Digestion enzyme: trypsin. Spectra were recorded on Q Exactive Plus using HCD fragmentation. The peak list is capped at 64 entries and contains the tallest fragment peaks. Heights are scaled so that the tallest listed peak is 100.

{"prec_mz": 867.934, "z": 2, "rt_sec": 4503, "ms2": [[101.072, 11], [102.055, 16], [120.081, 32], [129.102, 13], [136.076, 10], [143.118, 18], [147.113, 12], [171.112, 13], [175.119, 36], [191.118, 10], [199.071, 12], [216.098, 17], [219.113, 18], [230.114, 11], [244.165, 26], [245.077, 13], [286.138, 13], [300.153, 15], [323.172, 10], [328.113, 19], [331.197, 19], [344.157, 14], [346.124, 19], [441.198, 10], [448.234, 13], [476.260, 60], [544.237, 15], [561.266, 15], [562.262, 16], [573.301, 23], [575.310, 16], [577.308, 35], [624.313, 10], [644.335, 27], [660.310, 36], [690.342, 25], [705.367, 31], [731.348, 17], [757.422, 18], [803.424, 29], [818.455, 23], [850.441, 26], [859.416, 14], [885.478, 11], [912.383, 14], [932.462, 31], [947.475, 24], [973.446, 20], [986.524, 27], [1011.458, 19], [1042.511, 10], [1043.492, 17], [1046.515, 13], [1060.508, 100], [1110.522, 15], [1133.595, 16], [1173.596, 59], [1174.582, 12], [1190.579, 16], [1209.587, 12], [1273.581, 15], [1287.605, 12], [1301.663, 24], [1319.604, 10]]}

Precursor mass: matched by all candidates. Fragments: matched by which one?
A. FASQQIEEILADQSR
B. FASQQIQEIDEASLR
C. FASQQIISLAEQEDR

B
Series b and y, matched ions: 7 for A, 10 for B and 6 for C.

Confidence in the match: 99%
Peak annotations: y1 (175.119) | y5 (575.310) | y6 (690.342) | y7 (803.424) | y9 (1060.508) | y10 (1173.596) | y11 (1301.663) | b2 (219.113) | b5 (562.262) | b8 (932.462) | y9-H2O (1042.511) | y9-NH3 (1043.492) | a2 (191.118) | p-NH3++ (859.416) | internal SQQ (344.157) | imm Q (101.072) | imm E (102.055) | imm F (120.081)